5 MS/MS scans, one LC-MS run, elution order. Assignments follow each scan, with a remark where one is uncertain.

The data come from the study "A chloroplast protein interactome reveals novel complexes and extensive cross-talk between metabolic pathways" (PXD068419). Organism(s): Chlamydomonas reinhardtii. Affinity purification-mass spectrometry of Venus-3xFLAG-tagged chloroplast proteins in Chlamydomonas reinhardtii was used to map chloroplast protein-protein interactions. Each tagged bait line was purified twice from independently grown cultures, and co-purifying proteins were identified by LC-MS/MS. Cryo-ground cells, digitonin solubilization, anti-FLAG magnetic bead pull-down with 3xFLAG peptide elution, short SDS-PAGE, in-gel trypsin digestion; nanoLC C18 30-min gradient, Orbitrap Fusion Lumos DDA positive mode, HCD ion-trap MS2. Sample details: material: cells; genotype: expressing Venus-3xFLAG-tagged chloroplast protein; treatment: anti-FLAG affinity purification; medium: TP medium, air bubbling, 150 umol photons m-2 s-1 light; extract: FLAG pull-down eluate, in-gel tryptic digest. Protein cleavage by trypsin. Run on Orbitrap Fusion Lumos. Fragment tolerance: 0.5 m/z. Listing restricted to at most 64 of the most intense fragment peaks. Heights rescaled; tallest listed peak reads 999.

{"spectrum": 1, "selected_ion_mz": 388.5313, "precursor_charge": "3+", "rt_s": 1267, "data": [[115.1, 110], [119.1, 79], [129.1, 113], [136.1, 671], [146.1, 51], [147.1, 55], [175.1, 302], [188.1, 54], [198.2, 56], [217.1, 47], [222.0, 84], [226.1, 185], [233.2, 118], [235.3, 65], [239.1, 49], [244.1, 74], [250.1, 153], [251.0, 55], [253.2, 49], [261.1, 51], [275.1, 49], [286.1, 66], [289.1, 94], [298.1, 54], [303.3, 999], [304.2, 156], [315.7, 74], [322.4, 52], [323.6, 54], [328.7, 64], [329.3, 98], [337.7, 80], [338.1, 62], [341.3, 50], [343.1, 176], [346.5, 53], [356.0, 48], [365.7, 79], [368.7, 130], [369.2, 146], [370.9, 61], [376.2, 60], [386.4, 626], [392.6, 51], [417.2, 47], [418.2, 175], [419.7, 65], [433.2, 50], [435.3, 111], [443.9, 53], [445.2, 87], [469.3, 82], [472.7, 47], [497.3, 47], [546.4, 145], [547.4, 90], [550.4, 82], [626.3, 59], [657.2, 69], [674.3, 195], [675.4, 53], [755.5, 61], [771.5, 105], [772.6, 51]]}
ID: NYDPQKDKR
Estimated confidence: 98%
Molecular formula: C49H78N16O17
Peak labels:
y_1 175.1
y_2 303.3
y_3 418.2
y_4 546.4
y_5 674.3
y_5++ 337.7
y_6 771.5
y_6++ 386.4
y_7++ 443.9
b_2-NH3 261.1
a_2 250.1
imm. Y 136.1
y_5 M+1 675.4
y_6 M+1 772.6

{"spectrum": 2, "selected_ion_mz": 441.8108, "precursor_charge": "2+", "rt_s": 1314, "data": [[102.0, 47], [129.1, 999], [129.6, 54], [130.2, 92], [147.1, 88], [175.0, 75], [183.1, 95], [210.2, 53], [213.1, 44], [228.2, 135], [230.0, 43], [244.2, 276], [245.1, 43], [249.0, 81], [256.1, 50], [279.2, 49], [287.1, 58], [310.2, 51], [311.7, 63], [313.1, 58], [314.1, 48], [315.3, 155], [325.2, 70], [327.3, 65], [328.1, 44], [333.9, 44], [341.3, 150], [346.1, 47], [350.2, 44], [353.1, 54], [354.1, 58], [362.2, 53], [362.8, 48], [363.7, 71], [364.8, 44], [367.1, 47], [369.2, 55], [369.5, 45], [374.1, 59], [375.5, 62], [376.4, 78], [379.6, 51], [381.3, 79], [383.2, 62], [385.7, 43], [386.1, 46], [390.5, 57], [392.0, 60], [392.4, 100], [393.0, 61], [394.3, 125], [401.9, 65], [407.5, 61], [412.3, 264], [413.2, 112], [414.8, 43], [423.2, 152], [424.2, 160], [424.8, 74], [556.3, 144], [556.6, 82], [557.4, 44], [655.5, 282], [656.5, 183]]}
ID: VKVLKAPK
Estimated confidence: 90%
Molecular formula: C42H79N11O9
From protein: Small ribosomal subunit protein eS1 (CHLREDRAFT_168484, A8HS48)
Residues: 215-222
Organism: Chlamydomonas reinhardtii
Peak labels:
y_1 147.1
y_2 244.2
y_3 315.3
y_5 556.3
y_6 655.5
y_7++ 392.4
b_2 228.2
b_3 327.3
y_1-H2O 129.1
b_2-H2O 210.2
b_3-NH3 310.2

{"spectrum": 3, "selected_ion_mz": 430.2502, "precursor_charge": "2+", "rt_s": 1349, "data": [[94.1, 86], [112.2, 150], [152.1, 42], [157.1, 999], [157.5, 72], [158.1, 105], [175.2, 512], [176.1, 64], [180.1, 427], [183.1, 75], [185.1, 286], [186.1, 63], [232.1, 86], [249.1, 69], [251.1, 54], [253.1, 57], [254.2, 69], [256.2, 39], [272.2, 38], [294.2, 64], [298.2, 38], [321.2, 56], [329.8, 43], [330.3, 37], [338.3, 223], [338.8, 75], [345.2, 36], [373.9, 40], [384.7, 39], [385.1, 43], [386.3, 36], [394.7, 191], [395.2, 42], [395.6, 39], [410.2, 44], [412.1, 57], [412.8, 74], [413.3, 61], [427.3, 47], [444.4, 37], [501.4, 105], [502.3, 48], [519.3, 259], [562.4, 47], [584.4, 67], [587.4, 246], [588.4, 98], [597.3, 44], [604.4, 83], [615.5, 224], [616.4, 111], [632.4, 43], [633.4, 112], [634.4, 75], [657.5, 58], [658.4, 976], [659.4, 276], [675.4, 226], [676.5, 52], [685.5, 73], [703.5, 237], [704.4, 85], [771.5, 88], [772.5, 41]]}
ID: LAARMAAR
Estimated confidence: 85%
Alternative assignments: other (confidence 15%)
Molecular formula: C35H66N14O9S
From protein: Conserved oligomeric Golgi complex subunit 2 (CHLRE_12g539050v5, A0A2K3D5D6)
Residues: 1318-1325
Organism: Chlamydomonas reinhardtii
Peak labels:
y_1 175.2
y_5 604.4
y_6 675.4
y_6++ 338.3
b_2 185.1
b_3 256.2
b_7 685.5
y_5-NH3 587.4
y_6-NH3 658.4
b_4-NH3 395.2
b_6-NH3 597.3
a_2 157.1
y_5-NH3 M+1 588.4
y_6-NH3 M+1 659.4
y_6 M+1 676.5

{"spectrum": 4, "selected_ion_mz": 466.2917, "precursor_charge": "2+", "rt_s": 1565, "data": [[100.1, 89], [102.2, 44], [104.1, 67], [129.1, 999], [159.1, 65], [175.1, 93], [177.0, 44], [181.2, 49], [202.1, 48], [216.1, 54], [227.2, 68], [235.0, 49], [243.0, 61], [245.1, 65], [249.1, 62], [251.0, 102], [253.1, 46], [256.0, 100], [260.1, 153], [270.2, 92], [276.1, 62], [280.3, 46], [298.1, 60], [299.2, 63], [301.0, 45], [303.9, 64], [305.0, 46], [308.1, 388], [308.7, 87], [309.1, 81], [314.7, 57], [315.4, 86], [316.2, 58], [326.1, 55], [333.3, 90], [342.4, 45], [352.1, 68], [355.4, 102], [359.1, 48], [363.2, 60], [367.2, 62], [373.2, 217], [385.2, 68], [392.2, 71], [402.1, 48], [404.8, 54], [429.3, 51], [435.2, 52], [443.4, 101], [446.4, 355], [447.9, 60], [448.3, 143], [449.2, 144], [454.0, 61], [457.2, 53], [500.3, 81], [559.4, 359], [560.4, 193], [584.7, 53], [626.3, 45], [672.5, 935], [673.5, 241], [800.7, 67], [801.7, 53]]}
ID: MKLLLASR
Estimated confidence: 95%
Molecular formula: C41H78N12O10S
From protein: Large ribosomal subunit protein uL6 alpha-beta domain-containing protein (CHLRE_12g494050v5, A8JDP4)
Residues: 1-8
Organism: Chlamydomonas reinhardtii
Peak labels:
y_1 175.1
y_3 333.3
y_4 446.4
y_5 559.4
y_6 672.5
b_2 260.1
b_3 373.2
y_2-NH3 245.1
y_4-NH3 429.3
y_6 M+1 673.5

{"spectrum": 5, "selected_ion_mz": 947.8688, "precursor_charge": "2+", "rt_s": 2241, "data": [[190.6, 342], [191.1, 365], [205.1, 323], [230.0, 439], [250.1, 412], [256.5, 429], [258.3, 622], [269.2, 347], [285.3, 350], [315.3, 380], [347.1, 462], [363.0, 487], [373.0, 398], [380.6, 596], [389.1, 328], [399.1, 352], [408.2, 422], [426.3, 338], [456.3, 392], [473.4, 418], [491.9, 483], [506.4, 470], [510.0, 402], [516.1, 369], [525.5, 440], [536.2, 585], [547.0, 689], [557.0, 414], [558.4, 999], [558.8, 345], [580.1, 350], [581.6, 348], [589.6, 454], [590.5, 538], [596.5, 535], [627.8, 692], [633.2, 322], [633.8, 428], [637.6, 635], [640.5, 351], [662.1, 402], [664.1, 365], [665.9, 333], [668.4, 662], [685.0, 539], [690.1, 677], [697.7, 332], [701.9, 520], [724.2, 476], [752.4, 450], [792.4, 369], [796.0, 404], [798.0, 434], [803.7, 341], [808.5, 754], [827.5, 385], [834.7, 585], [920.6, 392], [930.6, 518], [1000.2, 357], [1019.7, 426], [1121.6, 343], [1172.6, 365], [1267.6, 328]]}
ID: unassigned